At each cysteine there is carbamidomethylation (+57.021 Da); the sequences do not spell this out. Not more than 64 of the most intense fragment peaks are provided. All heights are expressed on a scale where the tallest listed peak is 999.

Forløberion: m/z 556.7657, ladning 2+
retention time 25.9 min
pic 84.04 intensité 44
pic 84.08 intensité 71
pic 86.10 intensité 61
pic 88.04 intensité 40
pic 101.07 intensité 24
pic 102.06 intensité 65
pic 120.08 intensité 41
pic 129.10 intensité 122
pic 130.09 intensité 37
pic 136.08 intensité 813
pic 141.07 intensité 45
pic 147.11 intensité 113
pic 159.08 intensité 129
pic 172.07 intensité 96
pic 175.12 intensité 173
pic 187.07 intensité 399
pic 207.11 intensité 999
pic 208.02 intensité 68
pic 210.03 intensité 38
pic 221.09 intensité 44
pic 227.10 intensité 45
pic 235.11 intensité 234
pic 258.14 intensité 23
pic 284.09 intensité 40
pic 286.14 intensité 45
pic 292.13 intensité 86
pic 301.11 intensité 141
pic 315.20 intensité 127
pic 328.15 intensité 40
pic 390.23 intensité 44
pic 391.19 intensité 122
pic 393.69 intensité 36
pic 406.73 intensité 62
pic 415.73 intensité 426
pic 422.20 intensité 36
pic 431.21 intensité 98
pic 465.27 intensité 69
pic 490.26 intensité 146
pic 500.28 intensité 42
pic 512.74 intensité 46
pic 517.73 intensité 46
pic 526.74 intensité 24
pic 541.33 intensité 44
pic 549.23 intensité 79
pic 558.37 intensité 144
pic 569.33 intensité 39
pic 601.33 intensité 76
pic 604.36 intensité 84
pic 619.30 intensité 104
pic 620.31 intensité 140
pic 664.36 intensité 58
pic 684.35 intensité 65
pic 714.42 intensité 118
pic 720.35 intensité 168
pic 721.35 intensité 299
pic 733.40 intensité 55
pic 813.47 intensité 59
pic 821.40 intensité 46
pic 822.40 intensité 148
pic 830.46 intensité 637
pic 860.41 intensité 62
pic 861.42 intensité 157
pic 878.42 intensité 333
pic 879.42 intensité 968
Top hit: AYGTTEVSER - 99%
Modified residues: none
Theoretical neutral mass: 1111.5146 Da
Intensity explained: 38%
Bond coverage: 7 of 9
From protein: CTP synthase (pyrG, A0A9R0P1N3)
Protein positions: 422-431
Taxon: Amycolatopsis mediterranei
Observed mass: 1111.517 Da
Residues whose order the peaks leave open: A1-Y2, S8-E9
Peak annotations:
175.12 y1+ +R
391.19 y3+ +SE
490.26 y4+ +V
619.30 y5+ +E
720.35 y6+ +T
821.40 y7+ +T
878.42 y8+ +G
235.11 b2+ +AY
292.13 b3+ +G
860.41 y8-H2O+
207.11 a2+
431.21 TTEV internal
84.04 imm. E-H2O
102.06 imm. E
136.08 imm. Y
Probable second peptide in the scan: NGEVLTGQPAK, charge 2, m/z 557.30; its peaks: y1+ 147.11, b2+ 172.07, b3+ 301.11, y3+ 315.20, y5+ 500.28, y7+ 714.42

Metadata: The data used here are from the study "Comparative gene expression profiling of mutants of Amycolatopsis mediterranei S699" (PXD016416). Sample organism: Amycolatopsis mediterranei S699. Enzymatic digestion was performed using trypsin. Source instrument: Q Exactive.